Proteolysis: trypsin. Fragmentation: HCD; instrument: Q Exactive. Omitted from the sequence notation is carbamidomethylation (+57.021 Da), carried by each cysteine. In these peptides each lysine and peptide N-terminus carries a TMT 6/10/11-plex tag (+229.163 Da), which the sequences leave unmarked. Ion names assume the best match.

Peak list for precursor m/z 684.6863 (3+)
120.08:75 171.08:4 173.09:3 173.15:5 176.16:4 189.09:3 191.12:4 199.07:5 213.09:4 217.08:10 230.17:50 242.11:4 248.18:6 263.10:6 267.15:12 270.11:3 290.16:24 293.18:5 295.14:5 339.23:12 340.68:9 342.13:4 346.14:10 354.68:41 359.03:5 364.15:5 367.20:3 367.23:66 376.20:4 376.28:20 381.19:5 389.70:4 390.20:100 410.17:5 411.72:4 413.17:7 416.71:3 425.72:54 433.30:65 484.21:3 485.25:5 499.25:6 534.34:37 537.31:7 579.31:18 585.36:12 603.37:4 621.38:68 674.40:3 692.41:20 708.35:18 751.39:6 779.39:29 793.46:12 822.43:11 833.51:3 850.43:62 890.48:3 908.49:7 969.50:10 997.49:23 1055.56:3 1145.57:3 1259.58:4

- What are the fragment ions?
  - 120.08: F immonium
- 171.08: ST-H2O internal
- 173.09: TA internal
- 189.09: ST internal
- 199.07: DT-H2O internal
- 213.09: PD internal
- 217.08: DT internal
- 230.17: intact tag
- 263.10: FD internal
- 267.15: FF-CO internal
- 290.16: b3++
- 295.14: FF internal
- 339.23: a1+
- 342.13: PDE internal
- 346.14: FDT-H2O internal
- 354.68: b4++
- 364.15: FDT internal
- 367.23: b1+
- 376.28: y1+
- 381.19: b5-H2O++
- 390.20: b5++
- 410.17: FFD internal
- 413.17: PDEA internal
- 416.71: b6-H2O++
- 425.72: b6++
- 433.30: y2+
- 484.21: PDEAA internal
- 499.25: b7++
- 534.34: y3+
- 579.31: b3+
- 603.37: y4-H2O+
- 621.38: y4+
- 674.40: y5-H2O+
- 692.41: y5+
- 708.35: b4+
- 751.39: a5+
- 779.39: b5+
- 793.46: y6+
- 822.43: a6+
- 850.43: b6+
- 890.48: y7-H2O+
- 908.49: y7+
- 969.50: a7+
- 997.49: b7+
- 1055.56: y8+
- 1259.58: b9+

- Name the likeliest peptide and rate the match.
  HPDEAAFFDTASTGK
Confidence in the match: secure

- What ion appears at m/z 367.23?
  m/z 367.23: b1+, the first residue (H), charge 1+.

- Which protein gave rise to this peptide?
  Fibrinogen alpha chain (FGA, P02671), residues 513 to 527.